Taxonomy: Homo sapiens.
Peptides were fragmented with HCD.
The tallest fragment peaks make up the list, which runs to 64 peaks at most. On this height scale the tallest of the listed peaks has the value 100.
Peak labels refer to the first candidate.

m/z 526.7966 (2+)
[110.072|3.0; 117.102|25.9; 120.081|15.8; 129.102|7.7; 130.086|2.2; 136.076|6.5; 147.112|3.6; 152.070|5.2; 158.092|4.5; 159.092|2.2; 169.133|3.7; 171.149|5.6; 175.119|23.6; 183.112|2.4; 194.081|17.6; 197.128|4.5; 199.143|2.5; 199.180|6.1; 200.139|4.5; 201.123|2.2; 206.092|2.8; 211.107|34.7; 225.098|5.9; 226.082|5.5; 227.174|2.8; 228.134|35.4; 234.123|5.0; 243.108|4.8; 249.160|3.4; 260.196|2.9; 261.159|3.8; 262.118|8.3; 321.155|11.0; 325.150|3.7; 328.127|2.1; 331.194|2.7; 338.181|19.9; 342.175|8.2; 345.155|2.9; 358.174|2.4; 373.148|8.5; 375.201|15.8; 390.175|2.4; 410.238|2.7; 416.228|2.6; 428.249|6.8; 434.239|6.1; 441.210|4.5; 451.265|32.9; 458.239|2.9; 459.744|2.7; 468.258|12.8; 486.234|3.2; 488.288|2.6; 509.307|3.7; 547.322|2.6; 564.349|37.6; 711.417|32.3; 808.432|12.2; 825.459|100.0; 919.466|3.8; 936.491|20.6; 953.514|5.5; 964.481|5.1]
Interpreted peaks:
- 175.119: y1 +R
- 338.181: y2 +Y
- 451.265: y3 +L
- 564.349: y4 +L
- 711.417: y5 +F
- 825.459: y6 +N
- 953.514: y7 +Q
- 228.134: b2 +VQ
- 342.175: b3 +N
- 158.092: y1-NH3
- 321.155: y2-NH3
- 434.239: y3-NH3
- 547.322: y4-NH3
- 808.432: y6-NH3
- 936.491: y7-NH3
- 211.107: b2-NH3
- 325.150: b3-NH3
- 200.139: a2
- 199.180: int. LL-CO
- 227.174: int. LL
- 234.123: int. NF-CO
- 243.108: int. QN
- 261.159: int. FL
- 262.118: int. NF
- 375.201: int. NFL
- 390.175: int. QNF
- 488.288: int. NFLL
- 120.081: immonium F
- 136.076: immonium Y
Hits: {"VQNFLLYR": "99%"}
Molecular formula: C50H77N13O12
Theoretical neutral mass: 1051.5815 Da
Precursor error: -2.7 ppm
Explained intensity: 72%
Backbone bonds with an ion: 7 of 7
Protein: N-acetyllactosaminide beta-1,3-N-acetylglucosaminyltransferase 3 (B3GNT3, Q9Y2A9)
Location: 80-87
Organism: Homo sapiens